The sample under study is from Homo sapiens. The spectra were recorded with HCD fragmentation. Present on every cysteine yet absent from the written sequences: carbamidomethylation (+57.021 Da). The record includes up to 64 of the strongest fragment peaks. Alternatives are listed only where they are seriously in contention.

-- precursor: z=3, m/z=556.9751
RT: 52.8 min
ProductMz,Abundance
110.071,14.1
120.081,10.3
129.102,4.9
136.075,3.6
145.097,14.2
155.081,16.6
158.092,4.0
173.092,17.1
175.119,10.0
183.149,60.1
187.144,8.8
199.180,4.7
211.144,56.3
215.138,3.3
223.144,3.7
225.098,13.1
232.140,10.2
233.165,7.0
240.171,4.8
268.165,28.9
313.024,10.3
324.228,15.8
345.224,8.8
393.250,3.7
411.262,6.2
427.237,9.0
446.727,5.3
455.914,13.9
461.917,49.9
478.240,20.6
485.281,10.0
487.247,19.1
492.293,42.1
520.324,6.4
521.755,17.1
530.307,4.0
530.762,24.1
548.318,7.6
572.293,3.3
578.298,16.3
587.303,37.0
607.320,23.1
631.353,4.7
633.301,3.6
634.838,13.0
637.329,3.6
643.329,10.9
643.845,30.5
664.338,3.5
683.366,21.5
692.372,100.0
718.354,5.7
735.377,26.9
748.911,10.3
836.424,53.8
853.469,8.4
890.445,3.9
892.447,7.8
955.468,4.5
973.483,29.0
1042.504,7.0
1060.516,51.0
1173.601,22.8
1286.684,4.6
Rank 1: ATLPLLSHTQDFLGR
Estimated confidence: very high
Theoretical neutral mass: 1667.8995 Da; Precursor mass error: +2.4 ppm; Matched intensity: 87%; Cleavages seen: 13 of 14; Protein match: Killer cell lectin-like receptor subfamily G member 2 (KLRG2, A4D1S0); Protein positions: 326-340
Annotated peaks:
imm. H: 110.071
imm. F: 120.081
a2: 145.097
b2-H2O: 155.081
y1-NH3: 158.092
b2: 173.092
y1: 175.119
int LP-CO: 183.149
int TL-CO: 187.144
int LP: 211.144
int TL: 215.138
int SH: 225.098
y2: 232.140
b3-H2O: 268.165
int LPL: 324.228
y3: 345.224
int PLLS: 411.262
y12+++: 461.917
y8-H2O++: 478.240
y8++: 487.247
y4: 492.293
y9-H2O++: 521.755
y9++: 530.762
int PLLSH: 548.318
y10-H2O++: 578.298
y10++: 587.303
y5: 607.320
y11-H2O++: 634.838
y11++: 643.845
y12-H2O++: 683.366
y12++: 692.372
y6-NH3: 718.354
y6: 735.377
y13++: 748.911
y7: 836.424
y8-H2O: 955.468
y8: 973.483
y9-H2O: 1042.504
y9: 1060.516
y10: 1173.601
y11: 1286.684